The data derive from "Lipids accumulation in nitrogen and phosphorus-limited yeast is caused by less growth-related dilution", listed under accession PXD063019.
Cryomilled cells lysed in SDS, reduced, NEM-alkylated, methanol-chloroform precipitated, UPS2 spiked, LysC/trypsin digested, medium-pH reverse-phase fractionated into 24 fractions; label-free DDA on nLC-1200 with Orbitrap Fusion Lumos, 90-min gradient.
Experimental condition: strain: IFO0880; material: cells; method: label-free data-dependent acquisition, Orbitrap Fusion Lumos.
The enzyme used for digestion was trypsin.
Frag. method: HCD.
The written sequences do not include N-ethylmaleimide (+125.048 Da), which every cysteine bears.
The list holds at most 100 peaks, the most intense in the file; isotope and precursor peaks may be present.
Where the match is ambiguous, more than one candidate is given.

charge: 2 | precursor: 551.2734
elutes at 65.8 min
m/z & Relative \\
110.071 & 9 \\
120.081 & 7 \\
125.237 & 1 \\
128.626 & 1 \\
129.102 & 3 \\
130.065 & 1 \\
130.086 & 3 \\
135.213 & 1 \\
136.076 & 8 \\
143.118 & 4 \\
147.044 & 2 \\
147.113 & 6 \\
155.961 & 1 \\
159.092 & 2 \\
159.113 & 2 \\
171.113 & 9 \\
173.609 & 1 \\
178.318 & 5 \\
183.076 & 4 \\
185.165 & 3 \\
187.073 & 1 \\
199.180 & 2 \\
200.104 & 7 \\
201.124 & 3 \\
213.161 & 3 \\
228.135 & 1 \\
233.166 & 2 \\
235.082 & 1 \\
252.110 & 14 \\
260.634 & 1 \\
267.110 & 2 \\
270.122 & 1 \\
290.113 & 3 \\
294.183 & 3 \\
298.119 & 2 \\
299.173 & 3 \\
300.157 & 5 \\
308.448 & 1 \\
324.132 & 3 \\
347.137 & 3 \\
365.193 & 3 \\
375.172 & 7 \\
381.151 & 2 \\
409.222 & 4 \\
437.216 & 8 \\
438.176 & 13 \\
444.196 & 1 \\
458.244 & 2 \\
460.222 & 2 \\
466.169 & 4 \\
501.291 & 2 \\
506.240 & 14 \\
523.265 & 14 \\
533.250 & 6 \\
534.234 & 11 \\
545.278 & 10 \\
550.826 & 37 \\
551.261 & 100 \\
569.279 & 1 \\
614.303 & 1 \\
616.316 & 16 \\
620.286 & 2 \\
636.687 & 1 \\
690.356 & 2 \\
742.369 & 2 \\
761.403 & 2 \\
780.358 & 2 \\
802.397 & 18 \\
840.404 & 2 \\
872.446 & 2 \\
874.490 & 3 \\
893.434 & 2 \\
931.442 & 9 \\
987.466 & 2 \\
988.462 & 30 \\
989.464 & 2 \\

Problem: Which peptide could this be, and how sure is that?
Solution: LGEWAGLCK (prob. 99%)

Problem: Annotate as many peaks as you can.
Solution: y1-H2O = 129.102; y1-NH3 = 130.086; a2 = 143.118; y1 = 147.113; imm(W) = 159.092; b2 = 171.113; b3 = 300.157; y2 = 375.172; y4 = 545.278; b6 = 614.303; y5 = 616.316; y6 = 802.397; y7 = 931.442; y8 = 988.462; y8 iso1 = 989.464

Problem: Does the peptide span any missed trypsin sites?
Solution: There are none.

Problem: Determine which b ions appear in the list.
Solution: b2, b3 and b6.